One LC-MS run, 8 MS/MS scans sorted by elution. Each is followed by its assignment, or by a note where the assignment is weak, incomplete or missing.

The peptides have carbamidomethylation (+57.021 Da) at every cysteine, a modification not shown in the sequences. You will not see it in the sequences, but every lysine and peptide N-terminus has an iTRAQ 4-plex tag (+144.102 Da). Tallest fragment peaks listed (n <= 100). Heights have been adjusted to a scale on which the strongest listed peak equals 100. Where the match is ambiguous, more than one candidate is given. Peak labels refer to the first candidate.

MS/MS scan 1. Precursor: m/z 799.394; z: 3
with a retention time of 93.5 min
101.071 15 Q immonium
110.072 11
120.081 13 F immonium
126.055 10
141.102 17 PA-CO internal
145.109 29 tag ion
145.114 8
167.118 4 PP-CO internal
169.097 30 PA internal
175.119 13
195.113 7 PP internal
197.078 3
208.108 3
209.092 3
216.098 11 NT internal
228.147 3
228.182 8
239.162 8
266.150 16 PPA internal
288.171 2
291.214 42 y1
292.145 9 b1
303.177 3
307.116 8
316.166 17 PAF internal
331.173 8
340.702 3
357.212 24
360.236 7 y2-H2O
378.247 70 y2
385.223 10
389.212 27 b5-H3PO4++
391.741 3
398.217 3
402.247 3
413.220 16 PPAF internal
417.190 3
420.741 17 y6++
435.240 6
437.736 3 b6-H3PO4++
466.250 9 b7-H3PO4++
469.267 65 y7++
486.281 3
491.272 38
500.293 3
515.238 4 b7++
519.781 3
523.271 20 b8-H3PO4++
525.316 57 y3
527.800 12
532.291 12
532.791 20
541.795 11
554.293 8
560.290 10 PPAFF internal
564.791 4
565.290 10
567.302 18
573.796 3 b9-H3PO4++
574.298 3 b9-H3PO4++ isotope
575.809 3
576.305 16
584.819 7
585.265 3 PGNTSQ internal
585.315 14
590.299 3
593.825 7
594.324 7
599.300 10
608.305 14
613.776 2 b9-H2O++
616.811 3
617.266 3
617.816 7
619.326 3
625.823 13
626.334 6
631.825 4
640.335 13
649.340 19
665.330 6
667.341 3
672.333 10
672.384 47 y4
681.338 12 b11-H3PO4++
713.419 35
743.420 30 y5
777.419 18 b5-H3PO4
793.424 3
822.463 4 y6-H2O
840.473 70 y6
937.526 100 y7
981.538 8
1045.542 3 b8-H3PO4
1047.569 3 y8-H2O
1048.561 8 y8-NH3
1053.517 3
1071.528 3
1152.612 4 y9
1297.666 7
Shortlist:
#1 M[+15.9949]GSKS[+79.9663]PGNTSQPPAFFSK	0.85
#2 M[+15.9949]GS[+79.9663]KSPGNTSQPPAFFSK	0.10
The doubt is over which residue is modified.

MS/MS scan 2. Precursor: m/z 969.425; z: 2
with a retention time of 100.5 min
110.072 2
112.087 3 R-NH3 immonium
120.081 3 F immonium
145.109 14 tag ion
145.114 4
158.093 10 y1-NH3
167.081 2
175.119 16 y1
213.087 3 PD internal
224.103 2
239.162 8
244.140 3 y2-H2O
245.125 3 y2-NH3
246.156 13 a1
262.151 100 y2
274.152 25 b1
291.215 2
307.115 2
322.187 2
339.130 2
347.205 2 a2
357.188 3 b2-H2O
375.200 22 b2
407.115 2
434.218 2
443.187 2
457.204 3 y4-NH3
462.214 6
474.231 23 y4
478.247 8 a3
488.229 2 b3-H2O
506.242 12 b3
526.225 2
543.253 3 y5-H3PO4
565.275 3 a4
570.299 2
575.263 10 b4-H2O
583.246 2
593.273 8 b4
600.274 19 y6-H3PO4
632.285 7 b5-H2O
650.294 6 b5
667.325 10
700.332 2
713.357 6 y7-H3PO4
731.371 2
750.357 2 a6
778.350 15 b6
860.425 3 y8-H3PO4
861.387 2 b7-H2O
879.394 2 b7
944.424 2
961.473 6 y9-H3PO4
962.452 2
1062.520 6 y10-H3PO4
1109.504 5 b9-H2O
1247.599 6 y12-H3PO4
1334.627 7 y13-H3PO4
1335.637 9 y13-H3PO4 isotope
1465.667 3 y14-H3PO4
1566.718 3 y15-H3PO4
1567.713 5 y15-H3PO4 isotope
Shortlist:
#1 ETMSGQTTFLGS[+79.9663]PDSR	0.99

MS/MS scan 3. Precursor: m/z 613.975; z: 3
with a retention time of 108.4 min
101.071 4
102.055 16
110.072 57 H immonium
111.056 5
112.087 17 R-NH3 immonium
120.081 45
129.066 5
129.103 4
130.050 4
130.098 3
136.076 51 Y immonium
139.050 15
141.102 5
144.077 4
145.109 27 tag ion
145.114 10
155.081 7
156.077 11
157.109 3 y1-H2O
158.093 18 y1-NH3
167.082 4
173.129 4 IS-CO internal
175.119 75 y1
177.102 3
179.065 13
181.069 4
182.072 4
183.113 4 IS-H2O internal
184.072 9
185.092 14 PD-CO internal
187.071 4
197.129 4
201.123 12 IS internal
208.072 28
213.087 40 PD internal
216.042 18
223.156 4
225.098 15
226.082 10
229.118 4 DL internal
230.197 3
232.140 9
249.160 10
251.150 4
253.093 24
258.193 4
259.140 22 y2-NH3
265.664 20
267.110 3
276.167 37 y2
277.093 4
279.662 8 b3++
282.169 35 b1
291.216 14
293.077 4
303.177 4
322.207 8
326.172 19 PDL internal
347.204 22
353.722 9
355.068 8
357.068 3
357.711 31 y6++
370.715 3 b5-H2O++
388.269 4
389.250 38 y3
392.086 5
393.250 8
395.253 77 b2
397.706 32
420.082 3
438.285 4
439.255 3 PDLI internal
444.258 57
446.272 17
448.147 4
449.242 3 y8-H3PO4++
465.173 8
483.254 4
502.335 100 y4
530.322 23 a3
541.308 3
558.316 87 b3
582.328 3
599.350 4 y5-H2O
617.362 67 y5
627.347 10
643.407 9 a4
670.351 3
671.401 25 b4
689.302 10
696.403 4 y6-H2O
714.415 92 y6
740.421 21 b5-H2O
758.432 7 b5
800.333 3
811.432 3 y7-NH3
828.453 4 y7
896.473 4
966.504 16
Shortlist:
#1 HLYISSS[+79.9663]NPDLITR	0.75
#2 HLYISS[+79.9663]SNPDLITR	0.15
#3 HLYIS[+79.9663]SSNPDLITR	0.05
The doubt is over which residue is modified.

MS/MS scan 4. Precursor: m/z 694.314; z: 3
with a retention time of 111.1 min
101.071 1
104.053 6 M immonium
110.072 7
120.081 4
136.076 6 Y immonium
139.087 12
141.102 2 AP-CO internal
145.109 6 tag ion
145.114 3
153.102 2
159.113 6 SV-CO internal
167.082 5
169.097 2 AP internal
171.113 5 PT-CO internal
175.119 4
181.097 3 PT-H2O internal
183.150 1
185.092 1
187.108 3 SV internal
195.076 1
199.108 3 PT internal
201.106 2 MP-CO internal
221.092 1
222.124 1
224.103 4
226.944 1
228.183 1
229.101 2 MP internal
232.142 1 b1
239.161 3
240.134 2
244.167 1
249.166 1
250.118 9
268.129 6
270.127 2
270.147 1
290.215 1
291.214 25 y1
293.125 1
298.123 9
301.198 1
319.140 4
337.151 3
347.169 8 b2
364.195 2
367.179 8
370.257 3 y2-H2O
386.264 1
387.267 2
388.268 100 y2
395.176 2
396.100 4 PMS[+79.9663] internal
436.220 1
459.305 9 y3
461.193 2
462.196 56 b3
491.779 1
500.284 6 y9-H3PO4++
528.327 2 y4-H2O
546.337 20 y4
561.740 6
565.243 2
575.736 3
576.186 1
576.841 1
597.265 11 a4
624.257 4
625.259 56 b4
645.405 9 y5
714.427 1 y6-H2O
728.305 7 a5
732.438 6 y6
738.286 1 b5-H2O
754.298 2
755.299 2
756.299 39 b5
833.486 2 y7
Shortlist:
#1 SDDYMPMS[+79.9663]PTSVSAPK	0.99

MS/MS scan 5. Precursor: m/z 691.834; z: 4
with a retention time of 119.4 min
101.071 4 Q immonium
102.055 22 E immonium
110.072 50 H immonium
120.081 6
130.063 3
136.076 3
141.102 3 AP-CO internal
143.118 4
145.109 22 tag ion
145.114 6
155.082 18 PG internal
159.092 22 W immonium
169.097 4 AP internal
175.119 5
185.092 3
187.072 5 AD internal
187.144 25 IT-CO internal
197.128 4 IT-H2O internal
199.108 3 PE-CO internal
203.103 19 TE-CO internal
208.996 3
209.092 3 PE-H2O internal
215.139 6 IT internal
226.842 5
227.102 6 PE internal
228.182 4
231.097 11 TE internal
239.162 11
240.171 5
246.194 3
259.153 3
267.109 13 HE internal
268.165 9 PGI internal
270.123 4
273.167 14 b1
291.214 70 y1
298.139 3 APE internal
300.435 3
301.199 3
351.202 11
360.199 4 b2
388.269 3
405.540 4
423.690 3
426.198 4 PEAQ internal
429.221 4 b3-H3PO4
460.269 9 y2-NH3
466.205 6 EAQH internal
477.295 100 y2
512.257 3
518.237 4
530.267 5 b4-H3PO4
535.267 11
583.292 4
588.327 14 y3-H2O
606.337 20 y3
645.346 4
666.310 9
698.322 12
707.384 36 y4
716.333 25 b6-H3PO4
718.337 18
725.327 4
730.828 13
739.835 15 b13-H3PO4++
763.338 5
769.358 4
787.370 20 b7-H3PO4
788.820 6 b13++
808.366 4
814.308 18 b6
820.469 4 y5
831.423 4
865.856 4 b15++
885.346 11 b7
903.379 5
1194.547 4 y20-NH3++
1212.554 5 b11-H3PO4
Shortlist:
#1 QSS[+79.9663]TADAPEAQHEPGITITEWK	0.70
#2 QSST[+79.9663]ADAPEAQHEPGITITEWK	0.25
The doubt is over which residue is modified.

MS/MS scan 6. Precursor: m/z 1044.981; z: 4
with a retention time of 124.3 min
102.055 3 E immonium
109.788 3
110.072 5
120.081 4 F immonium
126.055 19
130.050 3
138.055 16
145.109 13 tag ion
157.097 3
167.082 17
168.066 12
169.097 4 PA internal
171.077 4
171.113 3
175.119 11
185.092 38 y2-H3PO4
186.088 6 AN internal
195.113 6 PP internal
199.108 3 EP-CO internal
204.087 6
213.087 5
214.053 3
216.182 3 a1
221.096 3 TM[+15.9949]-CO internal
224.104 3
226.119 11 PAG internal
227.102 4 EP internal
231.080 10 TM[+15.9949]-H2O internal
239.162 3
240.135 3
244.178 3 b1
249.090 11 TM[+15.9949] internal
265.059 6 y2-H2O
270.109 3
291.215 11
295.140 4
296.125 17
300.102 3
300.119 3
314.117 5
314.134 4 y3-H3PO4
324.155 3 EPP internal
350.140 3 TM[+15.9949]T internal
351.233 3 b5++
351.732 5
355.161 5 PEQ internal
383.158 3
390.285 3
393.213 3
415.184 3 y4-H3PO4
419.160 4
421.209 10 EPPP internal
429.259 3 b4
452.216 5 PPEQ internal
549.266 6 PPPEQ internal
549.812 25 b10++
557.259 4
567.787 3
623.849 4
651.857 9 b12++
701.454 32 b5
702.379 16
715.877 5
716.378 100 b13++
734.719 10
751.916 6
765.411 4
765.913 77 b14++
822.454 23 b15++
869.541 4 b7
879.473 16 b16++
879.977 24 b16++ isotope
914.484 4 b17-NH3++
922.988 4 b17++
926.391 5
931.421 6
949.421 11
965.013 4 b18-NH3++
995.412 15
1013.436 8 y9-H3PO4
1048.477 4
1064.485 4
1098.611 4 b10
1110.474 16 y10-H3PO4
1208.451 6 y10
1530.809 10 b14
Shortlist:
#1 VGGAKPAGGDFGEVLNSTANATSTM[+15.9949]TTEPPPEQM[+15.9949]TES[+79.9663]P	0.90

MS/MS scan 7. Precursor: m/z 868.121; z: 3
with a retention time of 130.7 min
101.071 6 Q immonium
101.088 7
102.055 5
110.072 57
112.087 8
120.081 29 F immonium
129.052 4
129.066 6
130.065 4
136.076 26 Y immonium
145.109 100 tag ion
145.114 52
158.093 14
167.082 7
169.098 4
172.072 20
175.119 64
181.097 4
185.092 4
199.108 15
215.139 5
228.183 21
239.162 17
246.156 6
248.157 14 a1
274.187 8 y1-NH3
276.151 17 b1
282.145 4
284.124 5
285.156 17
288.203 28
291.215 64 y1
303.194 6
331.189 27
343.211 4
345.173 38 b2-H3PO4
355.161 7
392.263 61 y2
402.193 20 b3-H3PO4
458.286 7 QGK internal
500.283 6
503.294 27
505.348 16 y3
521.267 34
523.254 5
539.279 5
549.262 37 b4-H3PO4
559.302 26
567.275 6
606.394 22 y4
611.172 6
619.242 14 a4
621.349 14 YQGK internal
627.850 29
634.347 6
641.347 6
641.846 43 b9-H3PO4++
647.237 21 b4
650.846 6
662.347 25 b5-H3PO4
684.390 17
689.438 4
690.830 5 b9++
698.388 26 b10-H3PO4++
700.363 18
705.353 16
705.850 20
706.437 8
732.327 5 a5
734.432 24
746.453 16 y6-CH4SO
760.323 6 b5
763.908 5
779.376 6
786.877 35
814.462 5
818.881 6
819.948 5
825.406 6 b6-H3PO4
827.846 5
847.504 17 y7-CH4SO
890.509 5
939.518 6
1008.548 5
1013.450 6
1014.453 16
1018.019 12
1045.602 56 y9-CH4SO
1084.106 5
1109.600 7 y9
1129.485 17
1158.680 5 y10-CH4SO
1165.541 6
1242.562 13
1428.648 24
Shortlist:
#1 MS[+79.9663]GFIYQGKLPTTGM[+15.9949]TITK	0.99

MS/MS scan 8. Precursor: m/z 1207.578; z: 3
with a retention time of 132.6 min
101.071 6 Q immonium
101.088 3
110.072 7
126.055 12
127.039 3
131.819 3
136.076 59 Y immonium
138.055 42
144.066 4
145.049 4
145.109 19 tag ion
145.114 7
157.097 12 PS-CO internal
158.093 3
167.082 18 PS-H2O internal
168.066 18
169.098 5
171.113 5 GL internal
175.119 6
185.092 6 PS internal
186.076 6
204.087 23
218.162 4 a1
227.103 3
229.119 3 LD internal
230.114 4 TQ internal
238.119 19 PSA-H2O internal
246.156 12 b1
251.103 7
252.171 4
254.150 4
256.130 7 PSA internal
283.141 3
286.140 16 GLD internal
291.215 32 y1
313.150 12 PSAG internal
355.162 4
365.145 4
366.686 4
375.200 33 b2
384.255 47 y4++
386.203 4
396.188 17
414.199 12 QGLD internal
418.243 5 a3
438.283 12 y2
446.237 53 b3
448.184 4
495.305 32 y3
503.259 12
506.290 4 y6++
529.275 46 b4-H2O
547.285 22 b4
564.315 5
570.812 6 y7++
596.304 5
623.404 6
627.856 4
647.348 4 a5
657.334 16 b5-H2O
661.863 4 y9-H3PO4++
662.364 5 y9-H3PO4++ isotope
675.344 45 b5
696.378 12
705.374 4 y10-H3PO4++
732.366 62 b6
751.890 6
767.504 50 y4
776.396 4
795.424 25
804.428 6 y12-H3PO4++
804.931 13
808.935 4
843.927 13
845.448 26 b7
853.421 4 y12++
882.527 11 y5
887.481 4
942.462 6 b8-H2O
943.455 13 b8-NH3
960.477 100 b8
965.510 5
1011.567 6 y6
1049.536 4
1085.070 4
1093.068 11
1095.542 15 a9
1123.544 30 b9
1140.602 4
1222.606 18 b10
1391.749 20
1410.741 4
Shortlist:
#1 TEATQGLDYVPSAGTIS[+79.9663]PTSS[+79.9663]LEEDKGFK	0.60
#2 TEATQGLDYVPS[+79.9663]AGTISPTSS[+79.9663]LEEDKGFK	0.15
#3 TEATQGLDYVPSAGT[+79.9663]ISPTSS[+79.9663]LEEDKGFK	0.10
#4 TEATQGLDYVPSAGTIS[+79.9663]PTS[+79.9663]SLEEDKGFK	0.05
The doubt is over which residue is modified.

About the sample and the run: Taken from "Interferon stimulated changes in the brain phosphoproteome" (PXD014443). Organism: Mus musculus. Sample conditions: material: primary astrocytes; extract: singly phosphorylated peptides; fraction: 2. For digestion, trypsin was used. MS/MS acquired on Q Exactive.